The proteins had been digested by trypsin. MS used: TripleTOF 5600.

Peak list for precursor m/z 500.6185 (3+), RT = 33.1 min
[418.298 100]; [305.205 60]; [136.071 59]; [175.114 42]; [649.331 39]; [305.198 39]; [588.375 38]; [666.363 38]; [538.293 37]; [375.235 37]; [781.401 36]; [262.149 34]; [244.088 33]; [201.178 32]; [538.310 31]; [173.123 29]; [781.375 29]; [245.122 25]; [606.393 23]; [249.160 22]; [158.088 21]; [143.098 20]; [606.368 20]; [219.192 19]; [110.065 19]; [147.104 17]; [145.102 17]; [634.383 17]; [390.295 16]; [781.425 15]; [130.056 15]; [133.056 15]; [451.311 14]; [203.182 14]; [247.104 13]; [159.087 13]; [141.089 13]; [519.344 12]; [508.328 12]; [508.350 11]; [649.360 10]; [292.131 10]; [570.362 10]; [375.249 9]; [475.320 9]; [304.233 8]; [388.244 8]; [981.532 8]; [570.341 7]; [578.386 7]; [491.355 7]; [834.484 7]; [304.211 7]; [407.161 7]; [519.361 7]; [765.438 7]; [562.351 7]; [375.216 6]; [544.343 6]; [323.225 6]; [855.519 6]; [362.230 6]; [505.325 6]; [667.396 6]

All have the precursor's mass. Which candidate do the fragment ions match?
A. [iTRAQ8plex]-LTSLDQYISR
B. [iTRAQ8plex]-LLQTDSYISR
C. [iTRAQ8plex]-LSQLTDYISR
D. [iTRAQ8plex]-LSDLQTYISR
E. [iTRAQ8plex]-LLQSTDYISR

Best fit: A
Looking at matched b and y ions, we get 9 for A, 4 for B, 5 for C, 5 for D and 4 for E.

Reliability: 99%
Ion assignments:
262.149 y2+
375.235 y3+
538.293 y4+
666.363 y5+
781.375 y6+
418.298 b1+
519.344 b2+
606.368 b3+
834.484 b5+
245.122 y2-NH3+
649.331 y5-NH3+
588.375 b3-H2O+
390.295 a1+
491.355 a2+
578.386 a3+